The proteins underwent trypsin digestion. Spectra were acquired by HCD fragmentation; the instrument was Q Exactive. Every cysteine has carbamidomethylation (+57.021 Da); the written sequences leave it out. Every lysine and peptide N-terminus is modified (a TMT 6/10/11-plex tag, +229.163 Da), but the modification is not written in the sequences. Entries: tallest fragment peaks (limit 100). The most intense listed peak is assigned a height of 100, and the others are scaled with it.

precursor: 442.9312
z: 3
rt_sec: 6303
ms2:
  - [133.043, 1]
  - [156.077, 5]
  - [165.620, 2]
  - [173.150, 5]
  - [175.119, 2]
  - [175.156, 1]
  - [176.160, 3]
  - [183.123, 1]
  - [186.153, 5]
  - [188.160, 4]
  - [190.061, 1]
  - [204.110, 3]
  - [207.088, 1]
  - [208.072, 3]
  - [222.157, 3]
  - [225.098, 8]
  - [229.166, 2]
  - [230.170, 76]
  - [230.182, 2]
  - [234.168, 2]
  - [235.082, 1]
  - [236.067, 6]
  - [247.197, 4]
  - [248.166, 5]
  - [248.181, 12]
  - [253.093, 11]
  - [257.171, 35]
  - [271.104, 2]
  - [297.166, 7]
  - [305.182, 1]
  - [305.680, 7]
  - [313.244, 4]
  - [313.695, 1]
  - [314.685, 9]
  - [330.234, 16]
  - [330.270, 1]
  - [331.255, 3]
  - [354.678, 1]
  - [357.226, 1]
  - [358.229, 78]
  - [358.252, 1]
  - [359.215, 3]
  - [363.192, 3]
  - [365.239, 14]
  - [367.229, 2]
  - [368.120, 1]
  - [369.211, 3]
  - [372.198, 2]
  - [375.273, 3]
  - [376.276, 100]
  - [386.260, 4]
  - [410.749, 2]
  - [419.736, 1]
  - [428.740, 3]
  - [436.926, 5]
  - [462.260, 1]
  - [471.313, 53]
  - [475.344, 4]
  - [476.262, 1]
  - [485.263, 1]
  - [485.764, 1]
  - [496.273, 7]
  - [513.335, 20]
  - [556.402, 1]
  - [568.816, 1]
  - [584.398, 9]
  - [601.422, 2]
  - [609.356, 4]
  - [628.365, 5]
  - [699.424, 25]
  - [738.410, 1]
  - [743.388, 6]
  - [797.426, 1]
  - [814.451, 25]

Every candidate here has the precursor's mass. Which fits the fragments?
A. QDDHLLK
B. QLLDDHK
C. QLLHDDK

QLLDDHK, option B. The b and y ion matches total 3 for A, 14 for B and 8 for C.

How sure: 99%
Peak labels: internal DH-CO 225.10 | whole tag 230.17 | internal DH 253.09 | y2²⁺ 257.17 | y3-H2O²⁺ 305.68 | y3²⁺ 314.69 | a1 330.23 | b1 358.23 | y4-H2O²⁺ 363.19 | internal DDH 368.12 | y4²⁺ 372.20 | y1 376.28 | y5-H2O²⁺ 419.74 | y5²⁺ 428.74 | precursor-H2O³⁺ 436.93 | b2 471.31 | b6²⁺ 476.26 | y2 513.34 | a3 556.40 | b3 584.40 | y3 628.37 | b4 699.42 | y4 743.39 | b5-NH3 797.43 | b5 814.45